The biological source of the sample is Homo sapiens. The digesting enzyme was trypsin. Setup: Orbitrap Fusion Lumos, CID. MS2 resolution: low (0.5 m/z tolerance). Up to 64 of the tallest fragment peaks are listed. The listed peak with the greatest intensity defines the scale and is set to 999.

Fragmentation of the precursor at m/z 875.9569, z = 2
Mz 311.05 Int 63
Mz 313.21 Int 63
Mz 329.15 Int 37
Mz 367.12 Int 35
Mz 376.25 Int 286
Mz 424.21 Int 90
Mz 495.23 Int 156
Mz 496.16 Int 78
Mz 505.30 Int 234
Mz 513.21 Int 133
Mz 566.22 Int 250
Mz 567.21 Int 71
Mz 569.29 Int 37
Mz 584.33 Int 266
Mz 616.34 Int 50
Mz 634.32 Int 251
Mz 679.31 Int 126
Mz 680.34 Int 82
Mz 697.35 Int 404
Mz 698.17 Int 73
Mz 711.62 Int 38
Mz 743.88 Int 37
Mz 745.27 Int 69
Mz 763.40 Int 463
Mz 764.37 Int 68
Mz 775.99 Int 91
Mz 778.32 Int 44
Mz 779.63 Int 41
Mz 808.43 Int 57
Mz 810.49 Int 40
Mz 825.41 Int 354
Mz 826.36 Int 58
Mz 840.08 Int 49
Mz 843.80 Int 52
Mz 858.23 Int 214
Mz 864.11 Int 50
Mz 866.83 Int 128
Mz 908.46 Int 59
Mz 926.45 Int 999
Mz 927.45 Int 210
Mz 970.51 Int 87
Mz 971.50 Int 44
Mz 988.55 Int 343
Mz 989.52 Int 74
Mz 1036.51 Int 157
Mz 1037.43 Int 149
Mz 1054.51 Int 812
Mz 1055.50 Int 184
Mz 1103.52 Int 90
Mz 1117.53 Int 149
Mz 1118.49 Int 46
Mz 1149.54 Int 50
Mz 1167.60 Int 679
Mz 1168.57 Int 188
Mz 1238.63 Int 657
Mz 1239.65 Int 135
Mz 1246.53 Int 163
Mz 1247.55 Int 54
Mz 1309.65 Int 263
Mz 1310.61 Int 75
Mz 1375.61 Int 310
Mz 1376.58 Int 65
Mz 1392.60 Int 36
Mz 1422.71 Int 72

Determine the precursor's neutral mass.
1749.899 Da, the result of (m/z minus 1.00728) times 2.

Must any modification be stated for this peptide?
Yes; a TMT 6/10/11-plex tag on K13.

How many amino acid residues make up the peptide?
A total of 13 residues.

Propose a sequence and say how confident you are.
EAQLAALQYEEEK(+229.16)
ID confidence: confident

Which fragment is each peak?
311.05  b3-H2O
329.15  b3
376.25  y1
424.21  b4-H2O
495.23  b5-H2O
505.30  y2
513.21  b5
566.22  b6-H2O
584.33  b6
616.34  y3-H2O
634.32  y3
679.31  b7-H2O
697.35  b7
698.17  b7 isotope
745.27  y4-H2O
763.40  y4
764.37  y4 isotope
775.99  y11++
808.43  b8-NH3
825.41  b8
826.36  b8 isotope
866.83  prec-H2O++
908.46  y5-H2O
926.45  y5
927.45  y5 isotope
970.51  b9-H2O
988.55  b9
989.52  b9 isotope
1036.51  y6-H2O
1054.51  y6
1055.50  y6 isotope
1117.53  b10
1118.49  b10 isotope
1149.54  y7-H2O
1167.60  y7
1168.57  y7 isotope
1238.63  y8
1239.65  y8 isotope
1246.53  b11
1247.55  b11 isotope
1309.65  y9
1310.61  y9 isotope
1375.61  b12
1376.58  b12 isotope
1422.71  y10

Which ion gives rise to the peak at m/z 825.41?
At m/z 825.41 the ion is b8, which denotes the first 8 residues (EAQLAALQ), charge 1+.

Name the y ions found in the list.
y1, y2, y3, y4, y5, y6, y7, y8, y9, y10 and y11.

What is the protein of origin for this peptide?
DISP complex protein LRCH3 (LRCH3, Q96II8), residues 482 to 494.

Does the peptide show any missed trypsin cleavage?
Missed cleavages: none.